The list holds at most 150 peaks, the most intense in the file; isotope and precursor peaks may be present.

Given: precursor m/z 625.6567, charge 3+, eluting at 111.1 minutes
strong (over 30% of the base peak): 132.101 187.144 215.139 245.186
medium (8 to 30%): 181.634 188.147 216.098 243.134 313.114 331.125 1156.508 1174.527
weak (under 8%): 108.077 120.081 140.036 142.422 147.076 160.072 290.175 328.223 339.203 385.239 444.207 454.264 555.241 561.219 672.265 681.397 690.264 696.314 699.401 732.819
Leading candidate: TILGSVGAETEDSQIELL
Confidence: fairly confident, 90%
Not ruled out: none
Monoisotopic mass: 1873.9521 Da; Precursor mass error: -2.0 ppm; Cleavages seen: 6 of 17; Precursor neutral mass: 1873.948 Da; Cleavage: one end was not made by the enzyme; Stretches of unproven order: T1-I2, S5-A8, E9-E16
Explained peaks: y1 (132.101), a2 (187.144), a2 iso1 (188.147), b2 (215.139), int. SQ (216.098), int. IE (243.134), y2 (245.186), int. DSQ-H2O (313.114), b3 (328.223), int. DSQ (331.125), b4 (385.239), int. DSQI (444.207), b5-H2O (454.264), b8-H2O (681.397), b8 (699.401)

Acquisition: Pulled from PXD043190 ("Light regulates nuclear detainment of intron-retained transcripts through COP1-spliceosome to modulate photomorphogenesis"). In terms of species, the sample is from Arabidopsis thaliana. Cleavage enzyme: trypsin. Note that the data were acquired on Orbitrap Fusion with HCD fragmentation.